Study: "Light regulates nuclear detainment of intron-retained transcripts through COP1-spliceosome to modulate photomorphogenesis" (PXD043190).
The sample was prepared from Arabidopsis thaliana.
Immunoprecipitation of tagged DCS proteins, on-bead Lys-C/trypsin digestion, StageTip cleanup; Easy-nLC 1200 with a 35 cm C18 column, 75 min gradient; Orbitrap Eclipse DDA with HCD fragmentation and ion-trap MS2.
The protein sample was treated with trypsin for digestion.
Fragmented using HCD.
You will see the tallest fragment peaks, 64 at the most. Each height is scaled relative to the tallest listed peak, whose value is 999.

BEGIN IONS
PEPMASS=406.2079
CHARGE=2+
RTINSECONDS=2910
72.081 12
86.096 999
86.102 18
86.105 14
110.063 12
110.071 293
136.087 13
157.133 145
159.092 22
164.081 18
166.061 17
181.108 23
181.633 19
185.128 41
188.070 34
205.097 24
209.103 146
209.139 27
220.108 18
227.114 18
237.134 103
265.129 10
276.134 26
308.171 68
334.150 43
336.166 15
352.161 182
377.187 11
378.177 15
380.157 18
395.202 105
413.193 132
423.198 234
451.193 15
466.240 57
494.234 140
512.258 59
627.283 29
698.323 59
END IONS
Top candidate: IADVHAW, probability 95%
Precursor mass error: -1.5 ppm
Explained intensity: 81%
Cleavages seen: 6 of 6
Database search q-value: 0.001
Termini: one end was not made by the enzyme
Residues the ladder does not order: none
Fragment matches:
imm V 72.08
imm L/I 86.10
imm H 110.07
a2 157.13
imm W 159.09
internal-HA-CO 181.11
b2 185.13
y1 205.10
internal-HA 209.10
internal-VH-CO 209.14
internal-VH 237.13
y2 276.13
internal-VHA 308.17
internal-DVH 352.16
y3 413.19
internal-ADVH 423.20
y4 512.26
y5 627.28
y6 698.32